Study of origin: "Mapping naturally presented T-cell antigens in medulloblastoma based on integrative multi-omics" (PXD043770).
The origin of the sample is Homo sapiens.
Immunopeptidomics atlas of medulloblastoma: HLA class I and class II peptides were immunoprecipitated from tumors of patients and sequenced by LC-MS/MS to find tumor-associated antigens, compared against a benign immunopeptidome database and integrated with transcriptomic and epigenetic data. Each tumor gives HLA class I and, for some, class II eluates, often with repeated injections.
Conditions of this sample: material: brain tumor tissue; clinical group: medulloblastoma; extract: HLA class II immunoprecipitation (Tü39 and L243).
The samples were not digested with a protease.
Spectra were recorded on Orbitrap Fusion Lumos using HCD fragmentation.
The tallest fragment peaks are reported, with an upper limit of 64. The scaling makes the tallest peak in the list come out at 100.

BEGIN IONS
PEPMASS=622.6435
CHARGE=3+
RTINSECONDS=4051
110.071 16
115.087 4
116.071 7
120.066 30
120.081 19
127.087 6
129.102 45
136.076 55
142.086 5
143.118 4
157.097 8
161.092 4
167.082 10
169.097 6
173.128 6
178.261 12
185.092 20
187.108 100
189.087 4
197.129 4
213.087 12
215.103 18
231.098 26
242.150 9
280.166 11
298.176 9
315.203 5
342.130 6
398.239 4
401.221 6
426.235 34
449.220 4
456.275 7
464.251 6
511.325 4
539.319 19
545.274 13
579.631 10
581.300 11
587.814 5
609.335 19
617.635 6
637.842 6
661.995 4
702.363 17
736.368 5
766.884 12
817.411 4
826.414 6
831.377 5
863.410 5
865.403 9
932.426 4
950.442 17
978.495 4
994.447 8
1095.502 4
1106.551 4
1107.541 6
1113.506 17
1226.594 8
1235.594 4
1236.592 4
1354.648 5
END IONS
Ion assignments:
  120.066 y1
  863.410 y7
  950.442 y8
  1113.506 y9
  1226.594 y10
  1354.648 y11
  826.414 y14++
  215.103 b2
  231.098 y2-H2O
  932.426 y8-H2O
  1095.502 y9-H2O
  817.411 y14-H2O++
  736.368 b13-NH3++
  187.108 a2
  157.097 internal PS-CO
  167.082 internal PS-H2O
  185.092 internal PS
  197.129 internal VP
  242.150 internal IQ
  280.166 internal PSI-H2O
  298.176 internal PSI
  426.235 internal PSIQ
  539.319 internal PSIQI
  136.076 imm. Y
Ranking:
1. DVPSIQIYSSRELEET - fairly high
Mods: none
Formula: C80H128N20O31
Calculated mass: 1864.9054 Da
Error: +1.7 ppm
Matched intensity: 56%
Backbone bonds with an ion: 7 of 15
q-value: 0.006
From protein: CLIP-associating protein 2 (CLASP2, O75122)
Protein's organism: Homo sapiens
Precursor neutral mass: 1864.909 Da
Order taken from the database: D1-V2, P3-I5, S10-E15